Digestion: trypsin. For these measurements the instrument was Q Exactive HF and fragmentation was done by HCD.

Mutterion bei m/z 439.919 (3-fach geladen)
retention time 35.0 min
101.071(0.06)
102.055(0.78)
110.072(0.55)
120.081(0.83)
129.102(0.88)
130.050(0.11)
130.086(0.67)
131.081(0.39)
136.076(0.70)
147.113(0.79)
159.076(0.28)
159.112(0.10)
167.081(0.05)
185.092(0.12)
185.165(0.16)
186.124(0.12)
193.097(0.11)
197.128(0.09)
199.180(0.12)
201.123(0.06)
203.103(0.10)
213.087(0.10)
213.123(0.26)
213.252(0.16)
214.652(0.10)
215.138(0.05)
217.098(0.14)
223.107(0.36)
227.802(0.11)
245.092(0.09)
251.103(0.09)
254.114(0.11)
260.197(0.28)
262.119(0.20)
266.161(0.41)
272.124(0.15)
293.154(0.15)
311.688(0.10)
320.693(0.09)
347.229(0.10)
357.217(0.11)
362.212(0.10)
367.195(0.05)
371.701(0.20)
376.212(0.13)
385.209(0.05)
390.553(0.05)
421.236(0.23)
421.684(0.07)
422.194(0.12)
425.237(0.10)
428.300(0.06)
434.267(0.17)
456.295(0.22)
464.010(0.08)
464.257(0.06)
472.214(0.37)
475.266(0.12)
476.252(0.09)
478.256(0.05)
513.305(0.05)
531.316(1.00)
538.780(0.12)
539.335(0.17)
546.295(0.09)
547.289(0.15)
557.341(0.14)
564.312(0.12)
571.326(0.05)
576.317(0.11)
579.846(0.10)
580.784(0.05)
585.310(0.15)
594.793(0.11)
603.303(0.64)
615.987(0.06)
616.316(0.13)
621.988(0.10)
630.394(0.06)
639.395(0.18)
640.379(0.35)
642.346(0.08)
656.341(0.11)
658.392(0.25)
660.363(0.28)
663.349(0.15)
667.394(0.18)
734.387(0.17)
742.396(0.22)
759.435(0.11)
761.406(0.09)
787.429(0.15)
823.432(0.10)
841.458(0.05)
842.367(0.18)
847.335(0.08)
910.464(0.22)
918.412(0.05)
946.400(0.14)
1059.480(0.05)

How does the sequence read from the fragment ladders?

Precursor record: m/z 439.919 | charge 3+ | neutral mass 1316.735 Da.

From the C-terminus, the y series, with water plus one proton (19.018) as its origin:
y1 147.113: +128.095 = K
y2 260.197: +113.084 = L/I
y3 347.229: +87.032 = S
y4 434.267: +87.038 = S
y5 531.316: +97.049 = P
y6 660.363: +129.047 = E
y7 761.406: +101.043 = T
From the end of the y ladder to the whole peptide (MH+): 556.34 = an unresolved gap

Stepping through the b ions from the N-terminus, beginning from a proton (1.007):
b(n) 456.295: +455.288 = an unresolved gap
b(n) 557.341: +101.046 = T
b(n) 658.392: +101.051 = T
b(n) 787.429: +129.037 = E

Result: {455.288}TTEPSSLK, incomplete where a mass is shown. Leu and Ile weigh the same, so both are written L.

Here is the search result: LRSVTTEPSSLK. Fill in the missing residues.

LRSV weighs 455.286, for the gap of 455.288.
The peptide's calculated mass is 1316.730 Da.

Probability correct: 99%
Peak identities: 531.316 -> y5; 129.102 -> y1-H2O; 147.113 -> y1; 102.055 -> Imm-E; 130.086 -> y1-NH3; 266.161 -> y5++; 640.379 -> b6-H2O; 260.197 -> y2; 660.363 -> y6; 658.392 -> b6; 456.295 -> b4; 539.335 -> b5-H2O; 434.267 -> y4; 272.124 -> internal PSS; 787.429 -> b7; 557.341 -> b5; 254.114 -> internal PSS-H2O; 759.435 -> a7; 347.229 -> y3; 761.406 -> y7; 320.693 -> b6-H2O++; 642.346 -> y6-H2O; 630.394 -> a6; 428.300 -> a4; 513.305 -> y5-H2O; 385.209 -> b7-H2O++